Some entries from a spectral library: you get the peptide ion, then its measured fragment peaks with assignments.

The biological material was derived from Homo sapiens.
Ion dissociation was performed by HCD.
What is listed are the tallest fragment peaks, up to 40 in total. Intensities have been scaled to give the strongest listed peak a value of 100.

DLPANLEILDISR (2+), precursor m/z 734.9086
  620.852 Th / 100.00 [y11++]
  845.478 Th / 95.46 [y7+]
  716.434 Th / 57.81 [y6+]
  1072.606 Th / 57.71 [y9+]
  283.142 Th / 53.42 [internal-PAN]
  603.350 Th / 46.44 [y5+]
  201.125 Th / 45.34 [a2+]
  958.564 Th / 42.46 [y8+]
  1240.698 Th / 41.53 [y11+]
  1143.646 Th / 31.64 [y10+]
  375.237 Th / 30.05 [y3+]
  169.098 Th / 29.13 [internal-PA]
  490.265 Th / 26.10 [y4+]
  525.271 Th / 23.03 [internal-PANLE]
  396.226 Th / 22.60 [internal-LPAN]
  612.340 Th / 21.83 [y11-NH3++]
  141.103 Th / 21.26 [internal-PA-CO]
  368.231 Th / 16.37
  262.152 Th / 12.83 [y2+]
  229.120 Th / 10.66 [b2+]
  508.244 Th / 9.79
  638.355 Th / 9.70 [internal-PANLEI]
  120.082 Th / 9.17
  326.174 Th / 8.90 [b3+]
  175.120 Th / 8.84 [y1+]
  1055.575 Th / 8.76 [y9-NH3+]
  1154.608 Th / 8.00
  494.228 Th / 7.66 [b5-NH3+]
  497.323 Th / 6.26
  866.460 Th / 6.21 [b8+]
  827.469 Th / 6.02 [y7-H2O+]
  611.848 Th / 5.98 [y11-H2O++]
  511.255 Th / 5.95 [b5+]
  1057.624 Th / 5.69
  200.141 Th / 5.39
  624.339 Th / 5.14 [b6+]
  397.215 Th / 4.46 [b4+]
  379.201 Th / 4.35 [b4-H2O+]
  498.315 Th / 4.05
  861.494 Th / 4.04
ID confidence: high, 99%